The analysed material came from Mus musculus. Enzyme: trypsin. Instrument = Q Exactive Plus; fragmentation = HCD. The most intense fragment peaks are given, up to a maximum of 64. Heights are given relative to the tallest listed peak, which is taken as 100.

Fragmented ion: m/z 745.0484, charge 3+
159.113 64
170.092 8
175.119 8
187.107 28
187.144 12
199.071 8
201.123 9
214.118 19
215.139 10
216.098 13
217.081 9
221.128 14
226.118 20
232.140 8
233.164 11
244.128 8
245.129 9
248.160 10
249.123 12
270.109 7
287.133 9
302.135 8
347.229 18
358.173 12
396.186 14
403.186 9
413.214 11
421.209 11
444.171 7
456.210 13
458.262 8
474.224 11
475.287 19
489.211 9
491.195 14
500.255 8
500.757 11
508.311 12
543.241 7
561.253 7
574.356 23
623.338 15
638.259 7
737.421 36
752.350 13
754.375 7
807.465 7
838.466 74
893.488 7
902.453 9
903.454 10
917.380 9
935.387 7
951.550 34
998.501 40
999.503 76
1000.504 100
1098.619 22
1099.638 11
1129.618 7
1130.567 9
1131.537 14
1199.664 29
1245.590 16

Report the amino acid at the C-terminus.
Lysine, i.e. K.

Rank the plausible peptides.
SVDTASTSDAVTFITYVQSLK (near certain, 99%)

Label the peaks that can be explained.
347.229 y3, 475.287 y4, 574.356 y5, 737.421 y6, 838.466 y7, 951.550 y8, 1098.619 y9, 1199.664 y10, 187.107 b2, 302.135 b3, 403.186 b4, 474.224 b5, 561.253 b6, 935.387 b10, 458.262 y4-NH3, 456.210 b5-H2O, 543.241 b6-H2O, 917.380 b10-H2O, 159.113 a2